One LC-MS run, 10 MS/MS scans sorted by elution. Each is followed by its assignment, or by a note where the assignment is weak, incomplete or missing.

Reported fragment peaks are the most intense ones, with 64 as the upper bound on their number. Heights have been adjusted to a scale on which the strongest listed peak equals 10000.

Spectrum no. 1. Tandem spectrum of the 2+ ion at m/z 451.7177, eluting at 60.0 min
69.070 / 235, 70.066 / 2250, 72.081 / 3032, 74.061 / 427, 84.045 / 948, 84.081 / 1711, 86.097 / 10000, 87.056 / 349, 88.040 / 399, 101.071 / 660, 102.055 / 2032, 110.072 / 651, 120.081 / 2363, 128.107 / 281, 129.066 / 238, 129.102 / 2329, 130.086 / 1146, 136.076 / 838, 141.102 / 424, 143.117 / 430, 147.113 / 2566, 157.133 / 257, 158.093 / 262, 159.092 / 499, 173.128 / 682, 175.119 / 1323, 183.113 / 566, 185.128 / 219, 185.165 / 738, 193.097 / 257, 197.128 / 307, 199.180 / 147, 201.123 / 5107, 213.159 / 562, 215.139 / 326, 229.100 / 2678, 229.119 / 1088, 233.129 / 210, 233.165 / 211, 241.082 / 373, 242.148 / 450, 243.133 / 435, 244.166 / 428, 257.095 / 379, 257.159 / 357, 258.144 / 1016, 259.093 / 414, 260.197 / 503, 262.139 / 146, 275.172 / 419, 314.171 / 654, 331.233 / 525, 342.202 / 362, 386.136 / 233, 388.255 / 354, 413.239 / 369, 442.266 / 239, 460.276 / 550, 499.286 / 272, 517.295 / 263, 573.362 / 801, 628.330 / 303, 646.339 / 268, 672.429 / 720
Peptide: C(pyrocam)LEELQK (moderate, 75%); else something else (very weak, 25%)
Annotation:
147.113,y1
275.172,y2
388.255,y3
517.295,y4
646.339,y5
257.095,b2
386.136,b3
129.102,y1-H2O
130.086,y1-NH3
257.159,y2-H2O
258.144,y2-NH3
499.286,y4-H2O
628.330,y5-H2O
229.100,a2
84.045,imm(E-H2O)
84.081,imm(K-NH3)
86.097,imm(L/I)
101.071,imm(Q)
102.055,imm(E)

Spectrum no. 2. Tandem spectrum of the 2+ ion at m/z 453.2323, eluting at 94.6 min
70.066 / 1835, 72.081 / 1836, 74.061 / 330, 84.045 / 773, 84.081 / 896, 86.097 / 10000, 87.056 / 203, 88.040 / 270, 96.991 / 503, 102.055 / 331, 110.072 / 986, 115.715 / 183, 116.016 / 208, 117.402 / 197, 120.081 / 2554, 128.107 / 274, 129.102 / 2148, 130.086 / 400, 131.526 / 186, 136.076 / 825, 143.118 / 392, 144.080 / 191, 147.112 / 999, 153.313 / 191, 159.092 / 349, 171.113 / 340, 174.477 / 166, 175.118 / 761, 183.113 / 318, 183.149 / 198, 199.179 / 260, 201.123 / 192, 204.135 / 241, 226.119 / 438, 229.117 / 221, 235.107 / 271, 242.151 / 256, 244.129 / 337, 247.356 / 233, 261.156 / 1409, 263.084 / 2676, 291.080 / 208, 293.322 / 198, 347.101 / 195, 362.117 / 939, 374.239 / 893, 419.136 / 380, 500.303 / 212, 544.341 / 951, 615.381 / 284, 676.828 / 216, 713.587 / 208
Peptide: C(pyrocam)FAGLLNK (moderate, 75%); else something else (very weak, 25%)
Annotation:
147.112,y1
261.156,y2
374.239,y3
544.341,y5
615.381,y6
291.080,b2
362.117,b3
419.136,b4
129.102,y1-H2O
130.086,y1-NH3
244.129,y2-NH3
116.016,a1
263.084,a2
143.118,int. GL-CO
171.113,int. GL
242.151,int. AGL
84.081,imm(K-NH3)
86.097,imm(L/I)
87.056,imm(N)
120.081,imm(F)

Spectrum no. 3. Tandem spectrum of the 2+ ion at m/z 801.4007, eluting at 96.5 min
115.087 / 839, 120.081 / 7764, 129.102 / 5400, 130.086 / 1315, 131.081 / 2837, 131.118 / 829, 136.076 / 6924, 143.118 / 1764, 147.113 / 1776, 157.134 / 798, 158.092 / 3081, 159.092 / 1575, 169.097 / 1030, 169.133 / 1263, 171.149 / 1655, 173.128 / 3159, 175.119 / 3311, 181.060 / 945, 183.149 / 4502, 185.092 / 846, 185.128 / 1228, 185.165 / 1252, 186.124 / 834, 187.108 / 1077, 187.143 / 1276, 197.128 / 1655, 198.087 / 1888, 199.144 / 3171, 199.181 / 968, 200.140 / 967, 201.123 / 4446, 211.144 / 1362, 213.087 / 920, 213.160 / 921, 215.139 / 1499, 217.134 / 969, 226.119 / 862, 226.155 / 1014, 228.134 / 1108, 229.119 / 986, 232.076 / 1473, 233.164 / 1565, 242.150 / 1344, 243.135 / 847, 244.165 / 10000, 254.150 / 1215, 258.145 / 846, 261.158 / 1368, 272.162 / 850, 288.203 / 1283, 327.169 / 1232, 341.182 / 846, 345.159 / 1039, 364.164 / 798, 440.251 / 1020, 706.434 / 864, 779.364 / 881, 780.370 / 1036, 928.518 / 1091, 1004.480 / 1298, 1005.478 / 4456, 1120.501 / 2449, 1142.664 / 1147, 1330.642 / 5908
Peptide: (cam)-TIPIDGNFFTYTR (very weak, 35%); else something else (moderate, 65%)
Annotation:
175.119,y1
1005.478,y8
1120.501,y9
1330.642,y11
272.162,b2
158.092,y1-NH3
254.150,b2-H2O
131.081,a1
244.165,a2
120.081,imm(F)
136.076,imm(Y)

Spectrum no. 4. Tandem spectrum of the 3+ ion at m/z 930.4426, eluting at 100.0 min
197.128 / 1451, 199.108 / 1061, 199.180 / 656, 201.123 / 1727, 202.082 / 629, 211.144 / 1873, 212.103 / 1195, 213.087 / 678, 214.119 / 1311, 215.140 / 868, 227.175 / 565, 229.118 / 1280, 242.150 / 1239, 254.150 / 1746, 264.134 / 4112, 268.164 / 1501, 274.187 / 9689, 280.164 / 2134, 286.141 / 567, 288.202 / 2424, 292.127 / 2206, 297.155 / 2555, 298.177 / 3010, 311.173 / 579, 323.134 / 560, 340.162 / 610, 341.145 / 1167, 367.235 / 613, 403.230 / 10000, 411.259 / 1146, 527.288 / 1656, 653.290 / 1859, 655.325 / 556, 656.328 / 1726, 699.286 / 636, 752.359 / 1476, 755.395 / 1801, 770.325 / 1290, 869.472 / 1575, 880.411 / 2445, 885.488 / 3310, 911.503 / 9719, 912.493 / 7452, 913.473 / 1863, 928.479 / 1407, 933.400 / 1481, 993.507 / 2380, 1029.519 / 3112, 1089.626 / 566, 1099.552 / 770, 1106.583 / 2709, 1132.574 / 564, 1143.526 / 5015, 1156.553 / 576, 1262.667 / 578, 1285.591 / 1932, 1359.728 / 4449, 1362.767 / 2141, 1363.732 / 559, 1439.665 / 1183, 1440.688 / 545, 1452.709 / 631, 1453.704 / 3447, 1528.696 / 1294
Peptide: QGQSGIISC(cam)IAFSPAQPLYAC(cam)GSYGR selected as M+1 (weak, 50%); else something else (weak, 50%)
Annotation:
699.286,y6
770.325,y7
933.400,y8
1143.526,y10
1439.665,y13
341.145,y6-H2O^2+

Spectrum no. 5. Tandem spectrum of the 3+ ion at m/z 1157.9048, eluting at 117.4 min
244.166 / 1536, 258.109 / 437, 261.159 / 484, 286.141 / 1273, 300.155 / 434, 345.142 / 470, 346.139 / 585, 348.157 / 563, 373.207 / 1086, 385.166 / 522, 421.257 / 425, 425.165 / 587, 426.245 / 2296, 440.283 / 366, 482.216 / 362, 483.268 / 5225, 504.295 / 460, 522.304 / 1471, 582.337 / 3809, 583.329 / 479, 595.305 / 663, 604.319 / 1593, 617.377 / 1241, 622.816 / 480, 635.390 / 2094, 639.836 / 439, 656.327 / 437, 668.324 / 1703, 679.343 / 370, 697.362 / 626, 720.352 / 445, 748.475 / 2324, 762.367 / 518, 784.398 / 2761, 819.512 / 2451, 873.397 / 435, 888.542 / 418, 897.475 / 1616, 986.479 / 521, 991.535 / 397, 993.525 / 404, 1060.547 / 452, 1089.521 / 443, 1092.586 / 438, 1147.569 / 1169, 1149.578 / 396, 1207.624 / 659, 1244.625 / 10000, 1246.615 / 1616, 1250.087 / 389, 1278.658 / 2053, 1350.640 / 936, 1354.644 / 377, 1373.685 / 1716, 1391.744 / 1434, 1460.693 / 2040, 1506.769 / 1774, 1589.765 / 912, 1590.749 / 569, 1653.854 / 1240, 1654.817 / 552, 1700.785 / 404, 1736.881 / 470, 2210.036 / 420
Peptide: (cam)-ILHTLLASGEDALDFTQESEPSYISDVGPPGR (weak, 40%); else ILH(cam)TLLASGEDALDFTQESEPSYISDVGPPGR (very weak, 25%); else something else (very weak, 35%)
The peaks do not settle the modification site.
Annotation (first sequence):
426.245,y4
483.268,y5
582.337,y6
697.362,y7
784.398,y8
897.475,y9
1060.547,y10
1147.569,y11
1244.625,y12
622.816,y12^2+
1373.685,y13
1460.693,y14
1589.765,y15
421.257,b3
522.304,b4
635.390,b5
748.475,b6
819.512,b7
1092.586,b10
1207.624,b11
604.319,b11^2+
1278.658,b12
639.836,b12^2+
1391.744,b13
1506.769,b14
1653.854,b15
679.343,y7-H2O
1700.785,y16-NH3
504.295,b4-H2O
617.377,b5-H2O
888.542,b8-H2O
595.305,b11-H2O^2+
1736.881,b16-H2O
2210.036,b20-H2O
258.109,int. QE
300.155,int. DAL
345.142,int. QES
348.157,int. PSY

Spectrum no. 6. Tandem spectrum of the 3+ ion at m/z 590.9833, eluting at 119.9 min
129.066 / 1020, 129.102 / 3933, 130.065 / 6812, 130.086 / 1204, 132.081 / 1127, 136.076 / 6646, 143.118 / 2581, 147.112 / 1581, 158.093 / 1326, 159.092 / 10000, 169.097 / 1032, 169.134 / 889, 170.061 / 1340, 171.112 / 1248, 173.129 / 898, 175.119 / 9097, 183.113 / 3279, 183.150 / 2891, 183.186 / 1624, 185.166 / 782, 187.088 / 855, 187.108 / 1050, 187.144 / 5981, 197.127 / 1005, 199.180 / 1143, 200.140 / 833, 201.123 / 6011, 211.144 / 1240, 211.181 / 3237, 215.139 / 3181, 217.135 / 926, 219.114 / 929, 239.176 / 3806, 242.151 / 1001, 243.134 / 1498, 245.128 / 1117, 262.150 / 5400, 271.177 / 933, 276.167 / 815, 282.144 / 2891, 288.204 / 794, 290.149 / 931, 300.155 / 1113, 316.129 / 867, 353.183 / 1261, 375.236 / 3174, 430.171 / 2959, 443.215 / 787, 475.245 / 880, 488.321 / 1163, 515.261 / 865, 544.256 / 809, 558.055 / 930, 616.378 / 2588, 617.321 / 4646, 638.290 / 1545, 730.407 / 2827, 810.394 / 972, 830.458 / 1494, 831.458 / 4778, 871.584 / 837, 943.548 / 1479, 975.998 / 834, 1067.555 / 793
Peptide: WENLPLWTLEEALR selected as M+1 (very strong, 99%)
Modified residues: none
Annotation:
175.119,y1
288.204,y2
617.321,y5
730.407,y6
831.458,y7
316.129,b2
430.171,b3
158.093,y1-NH3
271.177,y2-NH3
300.155,y5-H2O^2+
443.215,int. LEEA
159.092,imm(W)

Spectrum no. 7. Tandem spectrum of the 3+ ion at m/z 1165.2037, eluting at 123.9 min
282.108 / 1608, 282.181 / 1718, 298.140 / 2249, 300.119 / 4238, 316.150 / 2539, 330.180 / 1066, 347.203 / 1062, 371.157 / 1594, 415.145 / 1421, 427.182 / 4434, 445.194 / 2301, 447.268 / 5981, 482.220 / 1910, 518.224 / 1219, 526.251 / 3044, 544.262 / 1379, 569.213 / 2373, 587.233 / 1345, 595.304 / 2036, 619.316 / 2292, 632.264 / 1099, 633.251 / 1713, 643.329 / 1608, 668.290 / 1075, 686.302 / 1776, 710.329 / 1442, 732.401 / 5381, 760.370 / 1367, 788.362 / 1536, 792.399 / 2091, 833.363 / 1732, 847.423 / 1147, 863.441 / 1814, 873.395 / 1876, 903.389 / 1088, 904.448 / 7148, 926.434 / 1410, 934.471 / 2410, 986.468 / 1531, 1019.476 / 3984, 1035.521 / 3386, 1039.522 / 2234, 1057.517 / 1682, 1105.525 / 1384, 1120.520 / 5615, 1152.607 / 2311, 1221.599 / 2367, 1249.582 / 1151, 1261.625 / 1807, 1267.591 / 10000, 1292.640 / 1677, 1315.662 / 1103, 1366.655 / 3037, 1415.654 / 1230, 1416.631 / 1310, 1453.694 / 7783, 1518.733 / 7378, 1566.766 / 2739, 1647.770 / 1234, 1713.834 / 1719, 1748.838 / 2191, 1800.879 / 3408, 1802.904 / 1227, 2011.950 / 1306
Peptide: SLDPSDAFNGVDC(cam)NSLSFLSVFTDGDLGDSGKR selected as M+1 (moderate, 70%); else SLDPSDAFN(deam)GVDC(cam)NSLSFLSVFTDGDLGDSGKR (very weak, 15%); else something else (very weak, 15%)
Annotation (first sequence):
447.268,y4
619.316,y6
732.401,y7
847.423,y8
904.448,y9
1019.476,y10
1120.520,y11
1267.591,y12
1366.655,y13
1453.694,y14
1566.766,y15
1713.834,y16
1800.879,y17
316.150,b3
686.302,b7
833.363,b8
1249.582,y12-H2O
298.140,b3-H2O
482.220,b5-H2O
668.290,b7-H2O
282.108,int. DPS-H2O
300.119,int. DPS
371.157,int. PSDA
415.145,int. DPSD
518.224,int. PSDAF
632.264,int. PSDAFN

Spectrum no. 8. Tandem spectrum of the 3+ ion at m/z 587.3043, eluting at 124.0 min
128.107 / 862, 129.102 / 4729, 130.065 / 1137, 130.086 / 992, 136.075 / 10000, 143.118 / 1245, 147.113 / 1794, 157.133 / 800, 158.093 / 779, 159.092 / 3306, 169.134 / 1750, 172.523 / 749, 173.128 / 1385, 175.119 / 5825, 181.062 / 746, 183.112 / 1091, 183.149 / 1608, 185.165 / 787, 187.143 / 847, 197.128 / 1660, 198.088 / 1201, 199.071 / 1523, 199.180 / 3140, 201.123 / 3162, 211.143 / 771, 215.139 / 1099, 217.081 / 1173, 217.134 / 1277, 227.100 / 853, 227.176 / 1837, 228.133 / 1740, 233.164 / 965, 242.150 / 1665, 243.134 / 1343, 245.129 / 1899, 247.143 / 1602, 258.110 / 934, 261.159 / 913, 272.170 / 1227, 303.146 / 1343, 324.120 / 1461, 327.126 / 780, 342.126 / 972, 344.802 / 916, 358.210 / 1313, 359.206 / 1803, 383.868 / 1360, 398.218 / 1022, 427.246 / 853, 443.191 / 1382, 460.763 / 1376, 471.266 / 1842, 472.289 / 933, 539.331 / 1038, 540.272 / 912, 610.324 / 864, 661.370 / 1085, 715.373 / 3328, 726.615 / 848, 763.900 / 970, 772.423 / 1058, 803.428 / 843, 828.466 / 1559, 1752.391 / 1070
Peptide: EDPFISEILENLSPR selected as M+1 (very strong, 99%)
Modified residues: none
Annotation:
175.119,y1
272.170,y2
359.206,y3
472.289,y4
715.373,y6
828.466,y7
471.266,y8^2+
342.126,b3
158.093,y1-NH3
228.133,y4-NH3^2+
324.120,b3-H2O
217.081,a2
358.210,int. PFI

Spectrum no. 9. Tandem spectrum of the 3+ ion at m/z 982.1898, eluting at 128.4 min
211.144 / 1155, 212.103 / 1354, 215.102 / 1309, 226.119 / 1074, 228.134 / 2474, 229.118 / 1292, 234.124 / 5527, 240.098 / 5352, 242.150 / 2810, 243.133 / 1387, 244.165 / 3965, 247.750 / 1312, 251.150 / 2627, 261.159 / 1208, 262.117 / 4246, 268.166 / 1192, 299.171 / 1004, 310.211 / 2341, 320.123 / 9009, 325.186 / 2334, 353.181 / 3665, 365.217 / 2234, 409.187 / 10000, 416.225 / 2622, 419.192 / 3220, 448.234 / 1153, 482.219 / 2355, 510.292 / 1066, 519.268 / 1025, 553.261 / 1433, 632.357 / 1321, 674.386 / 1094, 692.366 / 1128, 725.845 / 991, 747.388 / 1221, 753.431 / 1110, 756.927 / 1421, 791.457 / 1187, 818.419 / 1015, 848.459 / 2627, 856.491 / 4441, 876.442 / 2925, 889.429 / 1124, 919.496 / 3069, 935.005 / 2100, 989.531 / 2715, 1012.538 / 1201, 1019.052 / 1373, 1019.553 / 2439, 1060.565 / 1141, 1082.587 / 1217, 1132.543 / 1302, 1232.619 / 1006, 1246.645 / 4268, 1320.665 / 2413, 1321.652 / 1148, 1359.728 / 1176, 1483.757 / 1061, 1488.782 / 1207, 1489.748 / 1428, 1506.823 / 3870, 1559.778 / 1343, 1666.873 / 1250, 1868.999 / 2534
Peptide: NFFLQSGLPAPVLAEIWALSDLNKDGK selected as M+1 (moderate, 75%); else NFFLQ(deam)SGLPAPVLAEIWALSDLNKDGK (very weak, 15%)
Either deamidation, or the instrument picked a heavier isotope.
Annotation (first sequence):
674.386,y6
876.442,y8
989.531,y9
1060.565,y10
1246.645,y11
1359.728,y12
1488.782,y13
1559.778,y14
1868.999,y17
935.005,y17^2+
1019.052,y19^2+
262.117,b2
409.187,b3
234.124,a2
268.166,int. GLP
310.211,int. PVL
365.217,int. PAPV
510.292,int. PVLAE
1019.553,y19^2+ iso1

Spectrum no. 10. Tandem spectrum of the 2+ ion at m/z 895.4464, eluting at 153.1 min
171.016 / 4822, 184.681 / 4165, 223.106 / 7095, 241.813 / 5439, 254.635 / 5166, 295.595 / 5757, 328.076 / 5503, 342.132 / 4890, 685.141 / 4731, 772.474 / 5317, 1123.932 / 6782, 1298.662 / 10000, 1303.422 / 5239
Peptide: no confident match

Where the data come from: Sample origin: Homo sapiens. Sample conditions: strain: UM-UC-3; material: cultured cells; genotype: HDAC5 overexpression (lentiviral); health: urothelial carcinoma; medium: DMEM GlutaMAX with 10% fetal calf serum. Peptides were generated by digestion with trypsin. MS/MS on Q Exactive, fragmentation by HCD.